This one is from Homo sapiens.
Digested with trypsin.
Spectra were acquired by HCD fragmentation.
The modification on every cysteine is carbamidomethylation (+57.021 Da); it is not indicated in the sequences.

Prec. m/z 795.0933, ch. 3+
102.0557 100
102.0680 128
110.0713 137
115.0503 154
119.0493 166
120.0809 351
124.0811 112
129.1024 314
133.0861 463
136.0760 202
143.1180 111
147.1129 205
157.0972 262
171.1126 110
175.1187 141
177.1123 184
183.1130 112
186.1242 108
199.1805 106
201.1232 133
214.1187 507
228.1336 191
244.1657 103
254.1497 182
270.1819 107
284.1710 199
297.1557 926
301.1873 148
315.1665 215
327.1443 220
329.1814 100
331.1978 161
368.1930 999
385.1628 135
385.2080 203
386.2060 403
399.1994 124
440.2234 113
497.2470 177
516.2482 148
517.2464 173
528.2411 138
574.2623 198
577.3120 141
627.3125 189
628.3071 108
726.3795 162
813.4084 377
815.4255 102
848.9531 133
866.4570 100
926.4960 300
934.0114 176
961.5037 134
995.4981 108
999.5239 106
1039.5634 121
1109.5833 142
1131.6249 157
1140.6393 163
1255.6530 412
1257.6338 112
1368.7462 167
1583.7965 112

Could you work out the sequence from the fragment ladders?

The neutral mass calculated from the precursor m/z 795.0933 and charge 3+ is 2382.258 Da.

y ions, from the C-terminus, starting at water plus a proton (19.018):
y1 147.1129: +128.0951 = K
y2 284.1710: +137.0581 = H
y3 399.1994: +115.0284 = D
y4 528.2411: +129.0417 = E
y5 627.3125: +99.0714 = V
y6 726.3795: +99.0670 = V
y7 813.4084: +87.0289 = S
y8 926.4960: +113.0876 = L/I
y9 1039.5634: +113.0674 = L/I
y11 1255.6530: +216.0896 = tentatively D + T, or E + S, order unknown
y12 1368.7462: +113.0932 = L/I
What remains between the final y ion and the whole peptide (MH+)? 1014.52 = residues left unassigned

b series (read from the N-terminus; start 1.007, a proton):
b? 115.0503: +114.0430 = tentatively N, or G + G
b? 214.1187: +99.0684 = V
b? 315.1665: +101.0478 = T
b? 386.2060: +71.0395 = A
b? 517.2464: +131.0404 = M
b? 574.2623: +57.0159 = G

Joining the ladders at b 574.2623 and y 1368.7462: 441.26 = residues left unassigned

Combined: [gap 114.0430]VTAMG[gap 441.26]L[gap 216.0896]LLSVVEDHK. These steps give only the mass of each gap. Leu and Ile weigh the same, so both are written L.

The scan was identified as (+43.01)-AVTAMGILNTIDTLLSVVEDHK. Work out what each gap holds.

(+43.01)-A weighs 114.043, for the gap of 114.0430.
ILNT weighs 441.259, for the gap of 441.26.
DT weighs 216.075, for the gap of 216.0896.
The peptide's calculated mass is 2382.246 Da.

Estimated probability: 99%
What each peak is: {"y1 +K": 147.1129, "y2 +H": 284.1710, "y3 +D": 399.1994, "y4 +E": 528.2411, "y5 +V": 627.3125, "y6 +V": 726.3795, "y7 +S": 813.4084, "y8 +L": 926.4960, "y9 +L": 1039.5634, "y10 +T": 1140.6393, "y11 +D": 1255.6530, "y12 +I": 1368.7462, "y15²⁺ +LNT": 848.9531, "y17²⁺ +GI": 934.0114, "y18²⁺ +M": 999.5239, "b1 +(+43.01)-A": 115.0503, "b2 +V": 214.1187, "b3 +T": 315.1665, "b4 +A": 386.2060, "b5 +M": 517.2464, "b6 +G": 574.2623, "y1-H2O": 129.1024, "b3-H2O": 297.1557, "b4-H2O": 368.1930, "a2": 186.1242, "int(GI-CO)": 143.1180, "int(GI)": 171.1126, "int(VT-H2O)": 183.1130, "int(VT)": 201.1232, "int(LN)": 228.1336, "int(LNT)": 329.1814, "immonium E": 102.0557, "immonium H": 110.0713}